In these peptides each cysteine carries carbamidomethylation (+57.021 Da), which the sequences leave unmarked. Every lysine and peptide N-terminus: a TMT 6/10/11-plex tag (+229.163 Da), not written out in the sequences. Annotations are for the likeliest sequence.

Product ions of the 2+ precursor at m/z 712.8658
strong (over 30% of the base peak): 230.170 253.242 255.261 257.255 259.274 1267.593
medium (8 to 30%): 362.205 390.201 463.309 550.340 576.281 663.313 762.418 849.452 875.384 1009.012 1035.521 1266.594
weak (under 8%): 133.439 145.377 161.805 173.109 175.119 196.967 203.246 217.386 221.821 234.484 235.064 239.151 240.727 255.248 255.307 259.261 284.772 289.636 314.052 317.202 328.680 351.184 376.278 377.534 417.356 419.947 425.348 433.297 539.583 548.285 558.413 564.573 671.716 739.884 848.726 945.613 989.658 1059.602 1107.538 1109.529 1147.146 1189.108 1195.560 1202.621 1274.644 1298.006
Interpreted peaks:
ion	m/z
y1	376.278
y2	463.309
y3	550.340
y5	762.418
y6	849.452
b1	390.201
b2	576.281
b3	663.313
a1	362.205
a2	548.285
tag ion	230.170
Candidate peptides: {"CWSPDSSK": "secure"}
Modified residues: only the fixed ones; Error: -0.1 ppm; Matched intensity: 24%; Bonds covered: 6 of 7; Source protein: Protein kinase domain-containing protein (MGAL_10B041998, A0A8B6DNX4); Precursor neutral mass: 1423.717 Da; Order not shown by the fragments: P4-D5

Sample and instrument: Biological source: Mytilus galloprovincialis. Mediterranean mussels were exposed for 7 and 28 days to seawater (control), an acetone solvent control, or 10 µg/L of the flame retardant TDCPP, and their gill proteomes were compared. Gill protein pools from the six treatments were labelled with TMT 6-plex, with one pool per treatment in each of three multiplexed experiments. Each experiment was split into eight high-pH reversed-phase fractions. Recorded for this sample: run type: fraction series; material: gills; mixed conditions: control, solvent control (acetone) and TDCPP 10 µg/L at 7 and 28 days; extract: high pH reversed-phase peptide fraction; fraction: fraction 5. The peptides come from proteins digested with trypsin. Spectra from LTQ Orbitrap Elite.